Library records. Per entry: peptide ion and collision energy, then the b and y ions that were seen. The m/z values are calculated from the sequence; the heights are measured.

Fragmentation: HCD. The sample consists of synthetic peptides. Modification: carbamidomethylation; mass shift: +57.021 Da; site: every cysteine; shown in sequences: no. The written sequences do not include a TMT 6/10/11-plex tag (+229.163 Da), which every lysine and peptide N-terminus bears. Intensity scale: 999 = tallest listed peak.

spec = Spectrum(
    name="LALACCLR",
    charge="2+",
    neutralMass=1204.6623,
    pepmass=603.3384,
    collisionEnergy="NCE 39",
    ions=[(175.119, 999, "y_1"), (288.203, 150, "y_2"), (343.254, 829, "b_1"), (414.291, 719, "b_2"), (448.234, 120, "y_3"), (527.375, 809, "b_3"), (598.413, 859, "b_4"), (608.264, 120, "y_4"), (679.301, 290, "y_5"), (758.443, 400, "b_5"), (792.385, 360, "y_6"), (863.423, 819, "y_7"), (918.474, 280, "b_6")]
)

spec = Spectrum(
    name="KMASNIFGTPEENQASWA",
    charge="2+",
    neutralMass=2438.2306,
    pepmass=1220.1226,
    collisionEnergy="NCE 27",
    ions=[(276.134, 70, "y_2"), (363.166, 50, "y_3"), (434.203, 40, "y_4"), (562.262, 70, "y_5"), (587.428, 170, "b_1"), (676.305, 90, "y_6"), (704.905, 270, "b_9^2+"), (718.469, 120, "b_2"), (789.506, 140, "b_3"), (817.952, 140, "b_11^2+"), (876.538, 130, "b_4"), (882.474, 250, "b_12^2+"), (939.495, 330, "b_13^2+"), (990.581, 290, "b_5"), (1003.524, 749, "b_14^2+"), (1031.443, 619, "y_9"), (1039.043, 849, "b_15^2+"), (1082.559, 729, "b_16^2+"), (1103.665, 450, "b_6"), (1132.491, 100, "y_10"), (1189.512, 100, "y_11"), (1250.733, 529, "b_7"), (1307.755, 220, "b_8"), (1336.580, 60, "y_12"), (1408.802, 999, "b_9")]
)

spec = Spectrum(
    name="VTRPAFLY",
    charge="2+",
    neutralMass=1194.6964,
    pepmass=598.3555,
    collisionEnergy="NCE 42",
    ions=[(182.081, 424, "y_1"), (295.165, 272, "y_2"), (329.239, 999, "b_1"), (377.742, 272, "b_5^2+"), (430.286, 484, "b_2"), (451.276, 363, "b_6^2+"), (507.819, 121, "b_7^2+"), (586.387, 121, "b_3"), (610.324, 182, "y_5"), (754.477, 151, "b_5"), (766.425, 182, "y_6"), (867.472, 454, "y_7"), (901.546, 242, "b_6")]
)